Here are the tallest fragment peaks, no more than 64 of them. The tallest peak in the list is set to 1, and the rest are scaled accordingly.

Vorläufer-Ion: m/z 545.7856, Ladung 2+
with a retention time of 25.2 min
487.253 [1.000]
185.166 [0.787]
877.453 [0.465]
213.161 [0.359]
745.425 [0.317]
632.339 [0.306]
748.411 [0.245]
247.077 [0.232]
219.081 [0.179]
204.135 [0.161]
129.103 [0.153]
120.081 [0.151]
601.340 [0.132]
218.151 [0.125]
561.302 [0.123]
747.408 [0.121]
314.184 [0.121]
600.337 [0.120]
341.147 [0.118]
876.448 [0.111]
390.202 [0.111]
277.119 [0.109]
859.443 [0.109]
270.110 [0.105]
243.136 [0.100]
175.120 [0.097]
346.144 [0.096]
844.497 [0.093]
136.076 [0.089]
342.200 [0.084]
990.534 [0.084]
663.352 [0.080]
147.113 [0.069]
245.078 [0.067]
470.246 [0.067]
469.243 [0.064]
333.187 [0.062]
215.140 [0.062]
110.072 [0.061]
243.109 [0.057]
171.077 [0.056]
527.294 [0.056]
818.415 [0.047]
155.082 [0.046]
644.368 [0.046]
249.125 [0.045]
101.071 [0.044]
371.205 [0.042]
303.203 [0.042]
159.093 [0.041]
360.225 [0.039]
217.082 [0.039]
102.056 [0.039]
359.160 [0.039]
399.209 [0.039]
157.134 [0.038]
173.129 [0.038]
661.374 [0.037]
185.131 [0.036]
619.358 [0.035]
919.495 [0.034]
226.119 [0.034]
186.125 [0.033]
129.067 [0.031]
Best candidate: DMVIALDSAR
P(correct): 99%
Modified residues: none
Elemental formula: C45H79N13O16S
Theoretical neutral mass: 1089.5488 Da
Mass error: +7.1 ppm
Bond coverage: 6 of 9
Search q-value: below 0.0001
Protein: 2-hydroxy-3-oxopropionate reductase (DEACI_1128, A0A8S0Y2A9)
Position in protein: 246-255
Taxon: Acididesulfobacillus acetoxydans
Neutral mass: 1089.557 Da
Fragment ions: 175.12 is y1, 219.08 is a2, 247.08 is b2, 333.19 is y3, 346.14 is b3, 561.30 is y5, 632.34 is y6, 745.43 is y7, 844.50 is y8
Likely interfering peptide: VLEFIPGDAK, charge 2, m/z 544.81; its peaks: 147.11 is y1, 213.16 is b2, 218.15 is y2, 390.20 is y4, 487.25 is y5, 600.34 is y6, 747.41 is y7, 876.45 is y8

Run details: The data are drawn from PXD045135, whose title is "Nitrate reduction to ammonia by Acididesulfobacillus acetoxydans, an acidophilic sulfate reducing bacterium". organism=Acididesulfobacillus acetoxydans. Digestion enzyme: trypsin. The peptide ions were fragmented by HCD; the mass spectrometer was Orbitrap Exploris 480.